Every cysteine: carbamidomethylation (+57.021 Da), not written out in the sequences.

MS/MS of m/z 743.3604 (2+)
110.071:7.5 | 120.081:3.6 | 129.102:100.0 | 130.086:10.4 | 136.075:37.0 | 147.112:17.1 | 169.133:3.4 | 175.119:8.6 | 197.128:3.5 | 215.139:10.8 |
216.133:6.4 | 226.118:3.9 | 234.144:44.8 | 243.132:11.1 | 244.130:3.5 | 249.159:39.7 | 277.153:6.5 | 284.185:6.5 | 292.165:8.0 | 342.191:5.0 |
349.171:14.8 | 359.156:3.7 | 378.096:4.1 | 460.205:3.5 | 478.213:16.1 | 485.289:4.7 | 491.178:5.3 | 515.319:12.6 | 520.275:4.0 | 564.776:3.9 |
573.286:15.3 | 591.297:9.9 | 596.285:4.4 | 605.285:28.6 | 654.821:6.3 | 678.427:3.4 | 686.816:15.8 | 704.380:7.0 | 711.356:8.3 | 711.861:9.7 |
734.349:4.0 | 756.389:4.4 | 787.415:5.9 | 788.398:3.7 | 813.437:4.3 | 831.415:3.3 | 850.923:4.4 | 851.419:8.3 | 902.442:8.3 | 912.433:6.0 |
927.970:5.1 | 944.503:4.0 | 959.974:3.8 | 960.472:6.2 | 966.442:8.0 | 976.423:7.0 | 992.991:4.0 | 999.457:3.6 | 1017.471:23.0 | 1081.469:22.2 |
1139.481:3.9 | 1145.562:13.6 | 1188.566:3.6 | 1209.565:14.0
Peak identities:
147.112  y1
234.144  y2
349.171  y3
478.213  y4
591.297  y5
704.380  y6
851.419  y7
966.442  y8
1081.469  y9
1209.565  y10
605.285  y10^2+
686.816  y11^2+
277.153  b2
520.275  b4
129.102  y1-18
130.086  y1-17
216.133  y2-18
460.205  y4-18
573.286  y5-18
787.415  y7-64
902.442  y8-64
1017.471  y9-64
1145.562  y10-64
596.285  y10-18^2+
654.821  y11-64^2+
944.503  b8-64
249.159  a2
711.356  precursor-64^2+
734.349  precursor-18^2+
215.139  int(LE-28)
243.132  int(LE)
244.130  int(KD)
292.165  int(YK)
359.156  int(KDD)
378.096  int(DDM(+15.99))
491.178  int(DDM(+15.99)L)
136.075  imm Y
711.861  precursor-64^2+ isotope
ID: LYKDDM(+15.99)LLEDSK [99%]
PTMs: oxidation on M6 | Elemental formula: C64H104N14O24S | Error: -0.4 ppm | Matched intensity: 81% | Bond coverage: 11 of 11 | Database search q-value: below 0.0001 | Taxon: Danio rerio | Observed mass: 1484.706 Da

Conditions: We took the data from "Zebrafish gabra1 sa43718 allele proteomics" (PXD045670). The sample derives from Danio rerio. Protein digestion was performed with trypsin. MS used: Q Exactive.